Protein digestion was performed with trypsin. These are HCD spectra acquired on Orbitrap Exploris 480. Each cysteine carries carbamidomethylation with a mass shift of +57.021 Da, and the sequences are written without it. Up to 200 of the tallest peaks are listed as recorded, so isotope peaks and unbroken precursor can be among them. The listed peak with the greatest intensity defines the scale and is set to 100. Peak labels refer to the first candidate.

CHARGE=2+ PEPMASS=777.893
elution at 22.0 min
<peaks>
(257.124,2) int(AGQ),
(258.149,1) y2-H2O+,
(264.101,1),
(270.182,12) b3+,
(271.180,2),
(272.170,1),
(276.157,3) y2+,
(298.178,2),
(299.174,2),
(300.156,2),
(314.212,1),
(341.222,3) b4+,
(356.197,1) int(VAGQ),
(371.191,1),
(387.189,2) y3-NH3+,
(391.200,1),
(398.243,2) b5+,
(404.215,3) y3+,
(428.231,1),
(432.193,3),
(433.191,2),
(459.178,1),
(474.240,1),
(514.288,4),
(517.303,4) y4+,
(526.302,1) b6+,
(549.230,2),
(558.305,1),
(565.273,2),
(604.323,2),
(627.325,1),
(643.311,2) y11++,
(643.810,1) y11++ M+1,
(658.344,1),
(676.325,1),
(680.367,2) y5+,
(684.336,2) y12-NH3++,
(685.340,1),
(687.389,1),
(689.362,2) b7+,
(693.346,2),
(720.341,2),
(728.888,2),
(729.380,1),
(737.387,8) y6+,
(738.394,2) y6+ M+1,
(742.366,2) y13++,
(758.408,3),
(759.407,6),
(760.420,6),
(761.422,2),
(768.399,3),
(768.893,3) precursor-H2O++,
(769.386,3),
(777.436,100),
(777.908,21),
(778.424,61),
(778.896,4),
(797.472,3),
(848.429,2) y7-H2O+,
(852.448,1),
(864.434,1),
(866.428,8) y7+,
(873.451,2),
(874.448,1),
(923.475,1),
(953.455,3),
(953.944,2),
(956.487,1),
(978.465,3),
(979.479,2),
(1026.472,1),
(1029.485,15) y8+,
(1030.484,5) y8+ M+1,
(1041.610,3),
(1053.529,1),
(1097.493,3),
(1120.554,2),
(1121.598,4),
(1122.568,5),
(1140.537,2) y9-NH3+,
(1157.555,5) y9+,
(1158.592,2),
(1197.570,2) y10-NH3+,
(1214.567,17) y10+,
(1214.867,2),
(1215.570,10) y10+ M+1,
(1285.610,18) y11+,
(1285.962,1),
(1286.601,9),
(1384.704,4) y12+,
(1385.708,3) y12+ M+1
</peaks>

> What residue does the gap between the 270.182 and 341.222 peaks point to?
The step is 71.040; alanine (A) has residue mass 71.037 and matches it.

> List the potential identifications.
1) AVVAGQYEGYLQEK, very strong, 99%

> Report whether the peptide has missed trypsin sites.
No missed cleavages.

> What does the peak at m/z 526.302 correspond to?
The ion at m/z 526.302 is b6+, corresponding to the first 6 residues (AVVAGQ), charge 1+.

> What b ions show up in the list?
b3, b4, b5, b6 and b7.

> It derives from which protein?
Glucose-6-phosphate 1-dehydrogenase (zwf, Q1DDQ9), residues 315 to 328.